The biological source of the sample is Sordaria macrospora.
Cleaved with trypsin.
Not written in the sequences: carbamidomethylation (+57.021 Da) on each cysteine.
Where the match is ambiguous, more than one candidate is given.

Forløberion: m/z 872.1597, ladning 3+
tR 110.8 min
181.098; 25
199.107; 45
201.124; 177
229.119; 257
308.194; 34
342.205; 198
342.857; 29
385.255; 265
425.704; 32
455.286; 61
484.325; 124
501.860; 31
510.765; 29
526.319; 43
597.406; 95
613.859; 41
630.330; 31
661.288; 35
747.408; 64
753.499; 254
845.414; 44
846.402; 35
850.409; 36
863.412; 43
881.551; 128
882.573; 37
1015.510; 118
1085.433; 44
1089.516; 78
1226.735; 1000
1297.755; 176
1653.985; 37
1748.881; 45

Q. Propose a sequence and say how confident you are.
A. DIILATNGYTAAIAPTFQGVIVPLR
Posterior probability: 99%
Runners-up: n/a

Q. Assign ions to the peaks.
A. 181.098 -> internal PT-18, 199.107 -> internal PT, 201.124 -> a2, 229.119 -> b2, 342.205 -> b3, 385.255 -> y3, 455.286 -> b4, 484.325 -> y4, 526.319 -> b5, 597.406 -> y5, 613.859 -> y11^2, 753.499 -> y7, 881.551 -> y8, 1226.735 -> y11, 1297.755 -> y12, 1653.985 -> y16

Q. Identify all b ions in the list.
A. b2, b3, b4 and b5.

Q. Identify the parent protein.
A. FAD dependent oxidoreductase domain-containing protein (SMACR_00713, A0A8S8ZWU7), residues 270 to 294.

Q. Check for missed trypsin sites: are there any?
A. Missed sites: 0.

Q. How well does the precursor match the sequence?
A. From the calculated m/z, 872.1583, an error of +1.6 ppm follows.